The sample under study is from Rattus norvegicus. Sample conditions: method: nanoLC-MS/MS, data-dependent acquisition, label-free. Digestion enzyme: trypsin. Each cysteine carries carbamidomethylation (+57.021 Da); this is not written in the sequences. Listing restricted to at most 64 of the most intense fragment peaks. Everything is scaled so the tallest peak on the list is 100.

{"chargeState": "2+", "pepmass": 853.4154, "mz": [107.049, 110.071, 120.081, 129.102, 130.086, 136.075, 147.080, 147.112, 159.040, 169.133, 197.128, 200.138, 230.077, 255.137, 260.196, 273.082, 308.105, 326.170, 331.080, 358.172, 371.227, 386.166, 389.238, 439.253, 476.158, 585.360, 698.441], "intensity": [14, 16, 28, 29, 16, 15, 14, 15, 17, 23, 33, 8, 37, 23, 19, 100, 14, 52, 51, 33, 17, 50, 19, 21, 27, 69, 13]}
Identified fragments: 147.112 y1 +K; 260.196 y2 +I; 389.238 y3 +E; 585.360 y5 +PV; 698.441 y6 +I; 159.040 b1 +[Carbamyl]-D; 273.082 b2 +N; 386.166 b3 +L; 129.102 y1-H2O; 130.086 y1-NH3; 371.227 y3-H2O; 358.172 a3; 169.133 int. PV-CO; 197.128 int. PV; 308.105 int. FC; 326.170 int. PVE; 439.253 int. EIPV; 476.158 int. CWE; 120.081 Imm-F
Assignment: [Carbamyl]-DNLFCWEIPVEIK
Reliability: strong
Next best: none close
Mods: carbamylation on the N-terminus; Chemical formula: C78H116N18O23S; Error: -1.1 ppm; Matched intensity: 77%; Backbone bonds with an ion: 8 of 12; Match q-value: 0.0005; Protein: NPC intracellular cholesterol transporter 2 (Npc2, F7FJQ3); Position in protein: 168-180; Protein's organism: Rattus norvegicus; Measured neutral mass: 1704.816 Da